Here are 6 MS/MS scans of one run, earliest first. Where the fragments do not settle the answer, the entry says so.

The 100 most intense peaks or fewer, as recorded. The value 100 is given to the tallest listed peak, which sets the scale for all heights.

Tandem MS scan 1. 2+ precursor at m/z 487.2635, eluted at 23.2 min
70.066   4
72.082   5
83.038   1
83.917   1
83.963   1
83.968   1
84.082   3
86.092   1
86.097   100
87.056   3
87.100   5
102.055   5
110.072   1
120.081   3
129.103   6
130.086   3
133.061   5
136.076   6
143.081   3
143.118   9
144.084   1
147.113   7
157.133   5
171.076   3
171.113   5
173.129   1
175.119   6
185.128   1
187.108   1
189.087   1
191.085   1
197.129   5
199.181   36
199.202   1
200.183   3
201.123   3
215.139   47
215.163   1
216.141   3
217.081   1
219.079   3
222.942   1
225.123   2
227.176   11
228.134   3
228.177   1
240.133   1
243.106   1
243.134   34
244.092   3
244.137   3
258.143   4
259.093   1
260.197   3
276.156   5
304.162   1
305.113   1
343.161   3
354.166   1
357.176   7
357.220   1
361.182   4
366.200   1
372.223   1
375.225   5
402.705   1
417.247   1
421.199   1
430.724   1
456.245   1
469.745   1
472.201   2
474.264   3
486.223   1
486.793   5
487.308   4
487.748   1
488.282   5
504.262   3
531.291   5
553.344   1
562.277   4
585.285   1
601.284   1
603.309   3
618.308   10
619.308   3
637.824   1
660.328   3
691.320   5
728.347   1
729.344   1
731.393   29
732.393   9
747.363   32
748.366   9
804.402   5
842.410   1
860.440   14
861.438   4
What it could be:
* LEINEVEK, 0.99
Calculated mass: 972.5128 Da | Protein's organism: Psylliodes chrysocephalus | Observed mass: 972.512 Da
Peak annotations: {"147.113": "y1", "276.156": "y2", "375.225": "y3", "504.262": "y4", "618.308": "y5", "731.393": "y6", "366.200": "y6++", "860.440": "y7", "430.724": "y7++", "243.134": "b2", "129.103": "y1-H2O", "130.086": "y1-NH3", "258.143": "y2-H2O", "357.220": "y3-H2O", "601.284": "y5-NH3", "842.410": "y7-H2O", "225.123": "b2-H2O", "215.139": "a2", "228.134": "internal-IN", "244.092": "internal-NE", "343.161": "internal-NEV", "357.176": "internal-EIN", "456.245": "internal-INEV", "472.201": "internal-NEVE", "486.223": "internal-EINE", "72.082": "V immonium", "84.082": "K-NH3 immonium", "86.097": "L/I immonium", "87.056": "N immonium", "102.055": "E immonium", "87.100": "L/I immonium iso1", "216.141": "a2 iso1", "244.137": "b2 iso1", "619.308": "y5 iso1", "732.393": "y6 iso1", "861.438": "y7 iso1"}
Probable co-eluting peptide: LLSENIER [z=2] - y1 175.119, b2 227.176, y2 304.162, y3 417.247, y4 531.291, y5 660.328, y6 747.363

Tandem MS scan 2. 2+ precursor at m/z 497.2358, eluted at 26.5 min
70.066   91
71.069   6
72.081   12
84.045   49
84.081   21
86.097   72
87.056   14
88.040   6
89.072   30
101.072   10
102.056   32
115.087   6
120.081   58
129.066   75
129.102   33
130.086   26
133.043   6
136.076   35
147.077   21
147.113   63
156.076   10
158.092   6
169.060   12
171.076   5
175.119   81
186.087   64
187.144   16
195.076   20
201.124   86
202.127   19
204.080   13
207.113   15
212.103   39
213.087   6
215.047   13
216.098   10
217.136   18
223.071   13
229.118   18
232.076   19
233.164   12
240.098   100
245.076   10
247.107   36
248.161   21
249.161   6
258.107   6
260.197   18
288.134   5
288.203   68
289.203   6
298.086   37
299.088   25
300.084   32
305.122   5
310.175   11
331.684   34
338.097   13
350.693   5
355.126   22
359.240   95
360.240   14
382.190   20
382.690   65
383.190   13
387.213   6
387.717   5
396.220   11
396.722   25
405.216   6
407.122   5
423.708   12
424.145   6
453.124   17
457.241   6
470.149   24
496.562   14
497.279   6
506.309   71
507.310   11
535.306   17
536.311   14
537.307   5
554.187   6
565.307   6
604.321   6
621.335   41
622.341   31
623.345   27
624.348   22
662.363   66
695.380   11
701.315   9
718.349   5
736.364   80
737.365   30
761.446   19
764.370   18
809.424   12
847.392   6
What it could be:
* EQDDFALR, 0.98
Calculated mass: 992.4563 Da | Protein's organism: Psylliodes chrysocephalus | Observed mass: 992.457 Da
Peak annotations: {"175.119": "y1", "288.203": "y2", "359.240": "y3", "506.309": "y4", "621.335": "y5", "736.364": "y6", "258.107": "b2", "158.092": "y1-NH3", "718.349": "y6-H2O", "847.392": "y7-NH3", "423.708": "y7-H2O++", "240.098": "b2-H2O", "355.126": "b3-H2O", "470.149": "b4-H2O", "102.056": "a1", "84.045": "E-H2O immonium", "86.097": "L/I immonium", "88.040": "D immonium", "101.072": "Q immonium", "120.081": "F immonium", "289.203": "y2 iso1", "360.240": "y3 iso1", "507.310": "y4 iso1", "622.341": "y5 iso1", "737.365": "y6 iso1"}

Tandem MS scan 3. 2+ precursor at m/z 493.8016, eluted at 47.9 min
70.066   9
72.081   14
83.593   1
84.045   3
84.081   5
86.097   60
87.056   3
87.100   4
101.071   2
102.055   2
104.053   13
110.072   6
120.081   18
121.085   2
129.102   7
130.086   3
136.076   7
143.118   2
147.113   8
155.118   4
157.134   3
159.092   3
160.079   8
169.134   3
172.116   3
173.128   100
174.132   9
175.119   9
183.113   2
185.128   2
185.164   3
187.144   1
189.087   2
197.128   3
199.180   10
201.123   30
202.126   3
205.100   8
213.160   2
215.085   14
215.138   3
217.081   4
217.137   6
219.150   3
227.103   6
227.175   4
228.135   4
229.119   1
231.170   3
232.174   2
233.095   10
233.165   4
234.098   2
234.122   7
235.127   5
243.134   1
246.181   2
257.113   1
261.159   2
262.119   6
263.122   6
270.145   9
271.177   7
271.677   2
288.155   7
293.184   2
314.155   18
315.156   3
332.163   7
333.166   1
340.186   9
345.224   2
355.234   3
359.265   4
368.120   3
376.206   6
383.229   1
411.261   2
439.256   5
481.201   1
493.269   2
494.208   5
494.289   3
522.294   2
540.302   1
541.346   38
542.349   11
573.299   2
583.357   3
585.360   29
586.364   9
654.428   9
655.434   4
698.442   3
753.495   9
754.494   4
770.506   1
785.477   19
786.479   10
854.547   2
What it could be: unassigned
Observed mass: 985.589 Da

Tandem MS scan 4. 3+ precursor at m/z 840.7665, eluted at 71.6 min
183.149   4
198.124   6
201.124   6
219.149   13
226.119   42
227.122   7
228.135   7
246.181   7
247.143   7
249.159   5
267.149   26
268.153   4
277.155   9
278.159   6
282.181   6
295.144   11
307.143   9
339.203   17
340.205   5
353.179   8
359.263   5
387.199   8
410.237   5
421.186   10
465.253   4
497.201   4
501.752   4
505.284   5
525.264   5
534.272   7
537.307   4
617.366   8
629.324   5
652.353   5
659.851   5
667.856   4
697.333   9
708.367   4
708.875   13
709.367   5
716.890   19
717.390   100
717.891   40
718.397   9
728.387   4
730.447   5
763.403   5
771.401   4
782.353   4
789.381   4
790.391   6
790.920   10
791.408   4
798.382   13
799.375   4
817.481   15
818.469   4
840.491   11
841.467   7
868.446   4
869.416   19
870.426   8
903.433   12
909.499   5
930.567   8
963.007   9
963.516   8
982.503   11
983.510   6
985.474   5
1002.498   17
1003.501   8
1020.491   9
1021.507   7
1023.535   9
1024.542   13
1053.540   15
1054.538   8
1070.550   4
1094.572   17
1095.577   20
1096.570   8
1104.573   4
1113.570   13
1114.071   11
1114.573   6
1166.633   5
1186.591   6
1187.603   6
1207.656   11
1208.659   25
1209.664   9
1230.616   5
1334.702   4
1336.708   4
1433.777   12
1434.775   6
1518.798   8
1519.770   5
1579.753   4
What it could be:
* FFSDVSGGSHNGLDGLISISVNVAK, 0.90
Calculated mass: 2519.2656 Da | Protein's organism: Psylliodes chrysocephalus | Observed mass: 2519.278 Da
Peak annotations: {"617.366": "y6", "730.447": "y7", "817.481": "y8", "930.567": "y9", "963.007": "y20++", "1113.570": "y23++", "295.144": "b2", "497.201": "b4", "1187.603": "b24++", "201.124": "y2-NH3", "1104.573": "y23-H2O++", "267.149": "a2", "268.153": "a2 iso1", "963.516": "y20++ iso1", "1114.071": "y23++ iso1", "1114.573": "y23++ iso2"}

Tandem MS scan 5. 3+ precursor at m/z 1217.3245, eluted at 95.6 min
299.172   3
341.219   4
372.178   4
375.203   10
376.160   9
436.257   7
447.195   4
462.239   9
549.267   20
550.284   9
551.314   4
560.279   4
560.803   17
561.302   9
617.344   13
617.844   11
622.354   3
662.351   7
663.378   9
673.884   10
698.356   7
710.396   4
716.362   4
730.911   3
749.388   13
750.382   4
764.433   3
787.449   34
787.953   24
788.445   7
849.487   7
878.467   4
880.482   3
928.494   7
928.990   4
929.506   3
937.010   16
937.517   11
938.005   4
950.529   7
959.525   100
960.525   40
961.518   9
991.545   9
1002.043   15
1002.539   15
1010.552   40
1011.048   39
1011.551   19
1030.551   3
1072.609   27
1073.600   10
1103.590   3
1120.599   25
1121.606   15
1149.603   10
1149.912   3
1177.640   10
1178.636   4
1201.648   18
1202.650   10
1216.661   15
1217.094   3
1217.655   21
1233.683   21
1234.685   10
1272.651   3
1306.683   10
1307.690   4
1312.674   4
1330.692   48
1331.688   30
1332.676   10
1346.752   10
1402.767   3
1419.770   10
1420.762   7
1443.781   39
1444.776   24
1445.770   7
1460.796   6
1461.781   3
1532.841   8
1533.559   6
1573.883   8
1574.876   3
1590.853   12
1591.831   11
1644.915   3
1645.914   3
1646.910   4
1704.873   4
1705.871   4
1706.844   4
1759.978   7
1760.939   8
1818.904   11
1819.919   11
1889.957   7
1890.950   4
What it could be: not identified
Observed mass: 3648.952 Da

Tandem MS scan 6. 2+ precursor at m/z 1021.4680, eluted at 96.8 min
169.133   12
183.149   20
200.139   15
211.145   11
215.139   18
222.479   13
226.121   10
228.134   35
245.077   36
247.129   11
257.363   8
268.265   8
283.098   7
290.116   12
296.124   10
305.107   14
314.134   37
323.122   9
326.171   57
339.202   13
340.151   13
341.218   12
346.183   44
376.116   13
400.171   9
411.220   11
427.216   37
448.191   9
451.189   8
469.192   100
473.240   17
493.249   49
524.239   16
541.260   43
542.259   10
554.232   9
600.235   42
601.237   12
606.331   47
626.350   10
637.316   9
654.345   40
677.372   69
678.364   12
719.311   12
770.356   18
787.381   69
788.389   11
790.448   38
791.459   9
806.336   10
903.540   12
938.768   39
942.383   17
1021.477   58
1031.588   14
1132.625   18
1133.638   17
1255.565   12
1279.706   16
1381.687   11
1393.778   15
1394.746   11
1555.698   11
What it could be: no reliable match
Observed mass: 2040.921 Da

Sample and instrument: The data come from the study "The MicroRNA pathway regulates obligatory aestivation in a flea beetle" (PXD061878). Material from Psylliodes chrysocephalus was analysed. Recorded for this sample: material: whole body, adult females (pool of 4). The digesting enzyme was trypsin. Acquisition details: instrument Q Exactive, fragmentation HCD.